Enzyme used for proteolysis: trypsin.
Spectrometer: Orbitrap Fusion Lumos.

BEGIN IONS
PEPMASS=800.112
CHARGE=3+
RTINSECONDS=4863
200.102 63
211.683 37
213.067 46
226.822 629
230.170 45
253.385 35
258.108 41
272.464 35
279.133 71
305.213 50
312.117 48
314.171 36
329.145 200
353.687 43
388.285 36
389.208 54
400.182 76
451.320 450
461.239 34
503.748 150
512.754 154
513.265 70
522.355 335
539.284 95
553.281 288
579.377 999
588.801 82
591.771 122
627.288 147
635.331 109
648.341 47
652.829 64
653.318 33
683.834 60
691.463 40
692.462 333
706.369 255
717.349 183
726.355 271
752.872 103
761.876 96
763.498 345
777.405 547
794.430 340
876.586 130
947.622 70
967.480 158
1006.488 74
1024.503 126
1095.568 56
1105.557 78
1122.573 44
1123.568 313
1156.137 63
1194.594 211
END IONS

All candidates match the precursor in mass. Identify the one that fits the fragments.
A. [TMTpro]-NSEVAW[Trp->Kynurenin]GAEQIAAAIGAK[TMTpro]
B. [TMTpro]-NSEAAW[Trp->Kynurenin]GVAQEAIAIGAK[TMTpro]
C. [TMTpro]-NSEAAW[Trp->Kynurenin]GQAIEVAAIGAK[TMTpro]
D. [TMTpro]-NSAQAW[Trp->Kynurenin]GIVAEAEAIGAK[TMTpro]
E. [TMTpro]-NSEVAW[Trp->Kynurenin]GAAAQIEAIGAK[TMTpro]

Choose B, [TMTpro]-NSEAAW[Trp->Kynurenin]GVAQEAIAIGAK[TMTpro]. Matches (b and y ions) = 7 for A, 13 for B, 10 for C, 5 for D and 8 for E.

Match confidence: 0.90
What each peak is: 200.10 (AQ internal), 258.11 (QE internal), 305.21 (cleaved tag), 314.17 (EAI internal), 329.15 (AQE internal), 400.18 (AQEA internal), 451.32 (y1), 522.36 (y2), 579.38 (y3), 635.33 (b3), 692.46 (y4), 706.37 (b4), 763.50 (y5), 777.41 (b5), 794.43 (precursor-NH3+++), 876.59 (y6), 947.62 (y7), 967.48 (b6), 1006.49 (b7-H2O), 1024.50 (b7), 1095.57 (a8), 1105.56 (b8-H2O), 1123.57 (b8)